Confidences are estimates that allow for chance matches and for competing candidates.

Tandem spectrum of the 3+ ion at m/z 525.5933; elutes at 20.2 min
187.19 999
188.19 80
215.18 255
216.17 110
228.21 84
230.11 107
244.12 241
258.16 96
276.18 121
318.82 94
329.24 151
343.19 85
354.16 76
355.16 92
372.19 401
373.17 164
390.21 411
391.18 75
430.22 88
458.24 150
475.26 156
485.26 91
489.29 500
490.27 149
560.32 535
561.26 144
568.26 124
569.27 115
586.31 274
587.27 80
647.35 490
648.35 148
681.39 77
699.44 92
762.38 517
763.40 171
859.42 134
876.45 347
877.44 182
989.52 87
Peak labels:
276.18 y2 +EK
390.21 y3 +N
489.29 y4 +V
560.32 y5 +A
647.35 y6 +S
762.38 y7 +D
876.45 y8 +N
989.52 y9 +L
215.18 b2 +TI
329.24 b3 +N
458.24 b4 +E
586.31 b5 +Q
699.44 b6 +L
258.16 y2-H2O
372.19 y3-H2O
859.42 y8-NH3
568.26 b5-H2O
187.19 a2
391.18 y3 isotope
490.27 y4 isotope
561.26 y5 isotope
587.27 b5 isotope
648.35 y6 isotope
763.40 y7 isotope
877.44 y8 isotope
Top hit: TINEQLNDSAVNEK
How sure: confident
Mods: none | Molecular formula: C64H107N19O27 | Calculated mass: 1573.7584 Da | Mass error: -0.2 ppm | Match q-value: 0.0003 | Observed mass: 1573.758 Da | Residues the ladder does not order: T1-I2, E13-K14

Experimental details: Cell pellets lysed in SDS/DTT buffer at 60 °C, TCA/acetone precipitation, filter-aided sample preparation with Trypsin/LysC digestion; 2D-LC-MS/MS, label-free, on an Orbitrap instrument. Experimental condition: organism: Ruminiclostridium cellulolyticum + Desulfovibrio vulgaris + Methanospirillum hungatei + Methanosaeta concilii; strain: H10 + Hildenborough + JF-1 + GP6; material: cells (quad-culture cell pellet); medium: modified VM medium with 10 g/L cellulose. Peptides were generated by digestion with trypsin. Fragmentation by HCD; spectra measured on LTQ Orbitrap Elite. Expect fragment mass errors of up to 0.5 m/z.